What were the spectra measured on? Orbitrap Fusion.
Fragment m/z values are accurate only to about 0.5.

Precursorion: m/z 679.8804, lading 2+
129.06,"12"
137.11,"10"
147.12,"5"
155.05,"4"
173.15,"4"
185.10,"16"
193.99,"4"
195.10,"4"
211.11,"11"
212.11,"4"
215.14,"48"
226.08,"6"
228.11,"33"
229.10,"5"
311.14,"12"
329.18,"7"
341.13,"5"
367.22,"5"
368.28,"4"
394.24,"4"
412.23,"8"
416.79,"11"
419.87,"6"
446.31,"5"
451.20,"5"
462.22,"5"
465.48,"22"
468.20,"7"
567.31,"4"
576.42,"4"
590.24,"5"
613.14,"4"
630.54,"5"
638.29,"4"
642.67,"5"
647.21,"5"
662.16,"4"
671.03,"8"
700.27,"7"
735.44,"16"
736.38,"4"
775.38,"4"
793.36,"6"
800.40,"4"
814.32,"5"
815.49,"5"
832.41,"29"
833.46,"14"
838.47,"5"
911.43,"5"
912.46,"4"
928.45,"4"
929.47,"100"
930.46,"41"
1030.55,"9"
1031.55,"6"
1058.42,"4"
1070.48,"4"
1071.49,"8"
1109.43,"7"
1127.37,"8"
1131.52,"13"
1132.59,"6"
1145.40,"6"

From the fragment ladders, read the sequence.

The precursor is at m/z 679.8804, its charge is 2+, and its neutral mass is 1357.746 Da.

y series read C-terminus first; origin at water plus a proton (19.018):
y(n) 155.05: +136.03 = a gap, not read here
y(n) 468.20: +313.15 = a gap, not read here
y(n) 567.31: +99.11 = V
y(n) 638.29: +70.98 = A
y(n) 735.44: +97.15 = P
y(n) 832.41: +96.97 = P
y(n) 929.47: +97.06 = P
y(n) 1030.55: +101.08 = T
y(n) 1131.52: +100.97 = T
What remains between the final y ion and the whole peptide (MH+)? 227.23 = a gap (could be A + R, or K/Q + V, or L/I + N, in either order)

b series, read from the N-terminus, starting from a proton (1.007):
b2 228.11: +227.10 = a gap (could be A + R, or K/Q + V, or L/I + N, in either order)
b3 329.18: +101.07 = T

Putting the steps together: {227.10}TTPPPAV{313.15}{136.03}. This is not a full sequence.

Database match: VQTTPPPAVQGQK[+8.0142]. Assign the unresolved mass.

227.10 Da is VQ, whose residues add up to 227.127.
313.15 Da is QGQ, whose residues add up to 313.139.
136.03 Da is K[+8.0142], whose residues add up to 136.109.
Calculated mass 1357.745 Da; observed 1357.746 Da.

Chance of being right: 0.98
Explained peaks:
mz,ion
137.11,y1-H2O
155.05,y1
211.11,b2-NH3
228.11,b2
311.14,b3-H2O
329.18,b3
412.23,b4-H2O
416.79,y8(2+)
451.20,y4-NH3
465.48,y9(2+)
468.20,y4
567.31,y5
638.29,y6
735.44,y7
736.38,y7 M+1
775.38,b8-NH3
832.41,y8
833.46,y8 M+1
929.47,y9
930.46,y9 M+1
1030.55,y10
1031.55,y10 M+1
1131.52,y11
1132.59,y11 M+1